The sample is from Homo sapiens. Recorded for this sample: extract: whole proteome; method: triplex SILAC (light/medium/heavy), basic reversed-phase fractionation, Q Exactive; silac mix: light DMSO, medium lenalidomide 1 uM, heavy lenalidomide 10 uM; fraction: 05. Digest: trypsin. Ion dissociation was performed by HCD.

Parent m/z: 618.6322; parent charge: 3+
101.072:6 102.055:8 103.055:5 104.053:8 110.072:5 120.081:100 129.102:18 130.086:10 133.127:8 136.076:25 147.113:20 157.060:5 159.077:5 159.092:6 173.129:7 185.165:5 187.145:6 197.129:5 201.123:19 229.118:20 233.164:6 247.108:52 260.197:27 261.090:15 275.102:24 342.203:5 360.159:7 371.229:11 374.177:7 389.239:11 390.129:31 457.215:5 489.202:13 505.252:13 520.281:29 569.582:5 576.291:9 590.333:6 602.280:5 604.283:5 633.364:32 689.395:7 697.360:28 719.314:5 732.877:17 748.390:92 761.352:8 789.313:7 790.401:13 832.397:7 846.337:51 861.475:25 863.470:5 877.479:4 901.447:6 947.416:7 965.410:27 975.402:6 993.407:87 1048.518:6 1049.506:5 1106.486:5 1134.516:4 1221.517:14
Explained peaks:
- 147.113: y1
- 260.197: y2
- 389.239: y3
- 520.281: y4
- 633.364: y5
- 748.390: y6
- 861.475: y7
- 697.360: y12++
- 732.877: y13++
- 275.102: b2
- 390.129: b3
- 789.313: b7
- 846.337: b8
- 993.407: b9
- 1106.486: b10
- 1221.517: b11
- 129.102: y1-H2O
- 130.086: y1-NH3
- 371.229: y3-H2O
- 975.402: b9-H2O
- 247.108: a2
- 965.410: a9
- 201.123: internal-ID-CO
- 229.118: internal-ID
- 261.090: internal-ME
- 342.203: internal-IDL
- 360.159: internal-DLM
- 374.177: internal-LME
- 489.202: internal-DLME
- 101.072: imm. Q
- 102.055: imm. E
- 104.053: imm. M
- 120.081: imm. F
- 136.076: imm. Y
Peptide candidates:
1. (-17.03)-QYDAGRDGFIDLMELK (firm)
Elemental formula: C82H124N20O27S
Monoisotopic mass: 1852.8665 Da
Mass error: +4.4 ppm
Intensity explained: 82%
Bond coverage: 12 of 15
Protein's organism: Homo sapiens
Order taken from the database: Q1-Y2, G5-D7